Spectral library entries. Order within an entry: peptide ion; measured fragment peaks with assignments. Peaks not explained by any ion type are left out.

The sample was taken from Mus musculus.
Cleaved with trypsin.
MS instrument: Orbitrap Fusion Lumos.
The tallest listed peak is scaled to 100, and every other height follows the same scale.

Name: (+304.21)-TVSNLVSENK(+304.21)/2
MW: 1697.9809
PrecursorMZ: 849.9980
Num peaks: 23
305.214 51 cleaved tag
406.262 66 b(1)
451.319 49 y(1)
477.335 11 a(2)
505.331 41 b(2)
565.364 55 y(2)
592.363 17 b(3)
688.392 11 b(4)-H2O
694.406 23 y(3)
706.405 75 b(4)
781.437 100 y(4)
791.494 28 a(5)
819.491 100 b(5)
840.990 9 p-H2O++
880.507 36 y(5)
890.568 10 a(6)
918.557 73 b(6)
993.593 24 y(6)
1005.594 16 b(7)
1107.628 16 y(7)
1116.625 11 b(8)-H2O
1134.633 17 b(8)
1194.667 27 y(8)
Assignment confidence: very high

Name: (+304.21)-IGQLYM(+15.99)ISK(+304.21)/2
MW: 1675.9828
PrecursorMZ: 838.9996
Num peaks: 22
136.075 4 Imm-Y
299.171 4 int. GQL
305.214 57 cleaved tag
390.303 44 a(1)
418.298 100 b(1)
451.320 60 y(1)
475.320 12 b(2)
538.352 37 y(2)
575.386 7 a(3)
603.379 34 b(3)
651.436 14 y(3)
688.467 8 a(4)
716.463 26 b(4)
734.474 18 y(4)-CH4SO
806.998 11 p-CH4SO++
851.530 14 a(5)
879.524 22 b(5)
897.535 15 y(5)-CH4SO
962.559 15 b(6)-CH4SO
1026.556 5 b(6)
1075.640 4 b(7)-CH4SO
1195.698 8 y(8)-CH4SO
Assignment confidence: very high

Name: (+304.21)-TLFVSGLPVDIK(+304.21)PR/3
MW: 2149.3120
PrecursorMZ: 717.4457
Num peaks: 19
120.080 33 Imm-F
272.171 12 y(2)
305.213 23 cleaved tag
312.155 7 int. PVD
406.261 19 b(1)
519.345 28 b(2)
638.418 7 a(3)
666.413 48 b(3)
817.556 56 y(4)
857.539 7 int. PVDIK(+304.21)
891.523 10 b(6)-H2O
909.535 31 b(6)
932.583 10 y(5)
1022.618 16 b(7)
1128.702 100 y(7)
1298.809 10 y(9)
1385.842 29 y(10)
1484.909 10 y(11)
1631.982 6 y(12)
Assignment confidence: very high

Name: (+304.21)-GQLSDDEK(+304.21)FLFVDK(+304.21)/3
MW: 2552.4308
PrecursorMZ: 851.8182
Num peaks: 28
305.213 39 cleaved tag
362.234 13 b(1)
451.318 100 y(1)
462.299 8 a(2)
490.293 25 b(2)
566.345 66 y(2)
575.382 8 a(3)
603.377 22 b(3)
665.413 49 y(3)
690.409 12 b(4)
752.969 13 y(7)++
805.434 31 b(5)
812.482 55 y(4)
920.460 48 b(6)
925.566 34 y(5)
976.036 13 y(11)++
1049.506 18 b(7)
1072.632 21 y(6)
1453.813 11 a(8)
1481.805 36 b(8)
1600.879 20 a(9)
1628.872 35 b(9)
1633.974 15 y(8)
1741.955 49 b(10)
1749.003 13 y(9)
1889.025 30 b(11)
1988.087 14 b(12)
2103.119 23 b(13)
Assignment confidence: very high

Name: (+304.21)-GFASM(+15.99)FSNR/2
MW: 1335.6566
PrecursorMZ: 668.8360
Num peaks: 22
112.087 17 Imm-R-NH3
120.080 34 Imm-F
158.092 22 y(1)-NH3
175.118 86 y(1)
272.134 31 y(2)-NH3
289.161 28 y(2)
305.213 56 cleaved tag
359.166 21 y(3)-NH3
362.235 24 b(1)
376.193 15 y(3)
481.308 100 a(2)
509.303 30 b(2)
523.261 37 y(4)
580.341 50 b(3)
649.362 22 b(4)-H2O
693.329 14 y(6)-CH4SO
750.409 49 b(5)-CH4SO
764.366 19 y(7)-CH4SO
814.407 19 b(5)
897.476 22 b(6)-CH4SO
911.438 14 y(8)-CH4SO
984.511 12 b(7)-CH4SO
Assignment confidence: very high

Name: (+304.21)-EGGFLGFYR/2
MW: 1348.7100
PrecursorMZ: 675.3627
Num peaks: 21
120.080 51 Imm-F
136.075 41 Imm-Y
158.092 13 y(1)-NH3
175.118 66 y(1)
305.213 20 cleaved tag
321.155 36 y(2)-NH3
338.181 10 y(2)
406.262 11 a(1)
434.257 29 b(1)
468.222 10 y(3)-NH3
491.279 8 b(2)
525.243 10 y(4)-NH3
542.273 11 y(4)
548.298 17 b(3)
666.354 13 p-H2O++
695.367 60 b(4)
808.454 19 b(5)
865.473 70 b(6)
916.467 100 y(8)
984.544 18 a(7)
1012.538 34 b(7)
Assignment confidence: very high